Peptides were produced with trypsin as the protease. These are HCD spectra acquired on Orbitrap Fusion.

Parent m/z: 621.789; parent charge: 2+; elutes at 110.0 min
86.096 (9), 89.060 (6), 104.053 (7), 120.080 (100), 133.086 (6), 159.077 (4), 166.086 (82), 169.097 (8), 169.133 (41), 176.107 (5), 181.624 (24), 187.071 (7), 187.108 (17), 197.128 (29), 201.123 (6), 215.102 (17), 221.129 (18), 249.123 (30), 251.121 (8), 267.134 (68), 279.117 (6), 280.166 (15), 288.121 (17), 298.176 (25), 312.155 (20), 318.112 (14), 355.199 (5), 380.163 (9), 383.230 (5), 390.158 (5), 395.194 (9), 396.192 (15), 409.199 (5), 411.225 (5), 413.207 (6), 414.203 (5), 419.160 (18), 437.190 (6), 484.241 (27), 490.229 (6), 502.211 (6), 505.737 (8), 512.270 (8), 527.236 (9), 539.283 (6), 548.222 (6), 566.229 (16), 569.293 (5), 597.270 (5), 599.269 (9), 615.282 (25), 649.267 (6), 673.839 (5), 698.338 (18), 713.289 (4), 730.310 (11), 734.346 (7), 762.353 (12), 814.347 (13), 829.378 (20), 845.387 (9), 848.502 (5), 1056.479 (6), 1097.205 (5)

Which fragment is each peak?
104.053 is immonium M, 120.080 is immonium F, 159.077 is TG internal, 166.086 is y1, 169.133 is PV-CO internal, 187.071 is GE internal, 187.108 is a2, 197.128 is PV internal, 201.123 is VT internal, 215.102 is b2, 249.123 is y2-H2O, 251.121 is MF-CO internal, 267.134 is y2, 279.117 is MF internal, 280.166 is PVT-H2O internal, 288.121 is TGE internal, 298.176 is PVT internal, 312.155 is b3, 318.112 is GEM internal, 355.199 is PVTG internal, 380.163 is MFT internal, 383.230 is a4, 396.192 is y3-H2O, 411.225 is b4, 414.203 is y3, 419.160 is TGEM internal, 484.241 is PVTGE internal, 512.270 is b5, 527.236 is y4-H2O, 569.293 is b6, 615.282 is PVTGEM internal, 698.338 is b7, 713.289 is y6-H2O, 814.347 is y7-H2O, 829.378 is b8

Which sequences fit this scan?
1. VDPVTGEMFTF [99%]